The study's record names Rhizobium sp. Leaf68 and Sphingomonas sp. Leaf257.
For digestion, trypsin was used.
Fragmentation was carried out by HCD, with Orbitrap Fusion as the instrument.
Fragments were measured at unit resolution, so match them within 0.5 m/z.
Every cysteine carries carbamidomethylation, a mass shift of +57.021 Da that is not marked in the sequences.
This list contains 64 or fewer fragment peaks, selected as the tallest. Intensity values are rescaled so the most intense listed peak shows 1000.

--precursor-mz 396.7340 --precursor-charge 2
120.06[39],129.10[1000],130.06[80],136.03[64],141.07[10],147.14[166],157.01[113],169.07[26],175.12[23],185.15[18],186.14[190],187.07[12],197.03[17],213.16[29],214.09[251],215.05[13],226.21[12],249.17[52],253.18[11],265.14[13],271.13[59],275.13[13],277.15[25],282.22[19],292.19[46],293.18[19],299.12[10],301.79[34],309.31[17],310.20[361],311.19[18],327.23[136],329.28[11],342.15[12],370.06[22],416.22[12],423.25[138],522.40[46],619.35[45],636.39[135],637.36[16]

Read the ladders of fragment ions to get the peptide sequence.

Precursor m/z 396.7340 at 2+ works out to 791.453 Da neutral mass.

y ions, from the C-terminus, starting at water plus a proton (19.018):
y1 147.14: +128.12 = K/Q
y2 310.20: +163.06 = Y
y3 423.25: +113.05 = L/I
y4 522.40: +99.15 = V
y5 636.39: +113.99 = N
Interval from the last y ion to the full peptide (MH+): 156.07 = possibly R, or G + V (order not shown)

b series, N-terminal end first, starting from the mass of a proton (1.007):
b? 157.01: +156.00 = possibly R, or G + V (order not shown)
b? 271.13: +114.12 = N
b? 370.06: +98.93 = V
The gap from the last b ion to the whole peptide (MH+, less water) is 404.39, which corresponds to a gap, left open

Together the steps give (156.00 Da)NVLY(K/Q), with each open stretch written as its mass. Leu and Ile weigh the same, so both are written L.

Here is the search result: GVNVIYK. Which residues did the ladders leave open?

GV accounts for the 156.00 gap (calc. 156.090).
The whole peptide comes to 791.454 Da, against 791.453 measured.

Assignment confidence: confident
Ions assigned:
129.10,a2
136.03,Y immonium
147.14,y1
157.01,b2
271.13,b3
292.19,y2-H2O
310.20,y2
370.06,b4
423.25,y3
522.40,y4
619.35,y5-NH3
636.39,y5
637.36,y5 isotope